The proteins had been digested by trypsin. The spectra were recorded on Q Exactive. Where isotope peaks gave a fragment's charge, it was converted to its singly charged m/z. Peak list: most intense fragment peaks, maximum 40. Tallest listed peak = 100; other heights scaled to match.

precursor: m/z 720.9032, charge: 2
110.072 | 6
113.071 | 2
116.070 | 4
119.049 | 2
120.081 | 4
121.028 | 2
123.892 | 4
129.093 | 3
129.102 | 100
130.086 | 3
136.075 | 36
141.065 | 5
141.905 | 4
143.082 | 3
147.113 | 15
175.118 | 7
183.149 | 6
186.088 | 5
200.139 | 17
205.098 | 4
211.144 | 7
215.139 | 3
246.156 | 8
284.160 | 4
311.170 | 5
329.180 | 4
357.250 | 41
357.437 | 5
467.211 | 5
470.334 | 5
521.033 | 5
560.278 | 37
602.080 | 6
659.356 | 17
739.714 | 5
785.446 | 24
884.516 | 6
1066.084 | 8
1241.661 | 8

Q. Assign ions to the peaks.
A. [(147.113, "y1"), (357.250, "y3"), (470.334, "y4"), (785.446, "y7"), (884.516, "y8"), (1241.661, "y11"), (200.139, "b2"), (329.180, "b3"), (129.102, "y1-H2O"), (130.086, "y1-NH3"), (311.170, "b3-H2O")]

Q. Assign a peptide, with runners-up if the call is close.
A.
#1 AKEDLVGEELPLK	secure

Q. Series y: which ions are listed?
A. y1, y3, y4, y7, y8 and y11.

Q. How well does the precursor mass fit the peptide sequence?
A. The computed m/z is 720.9009; the error is therefore +3.3 ppm.

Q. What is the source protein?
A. Small ribosomal subunit protein bS1 (rpsA, P46228, Synechococcus sp.), residues 155 to 167.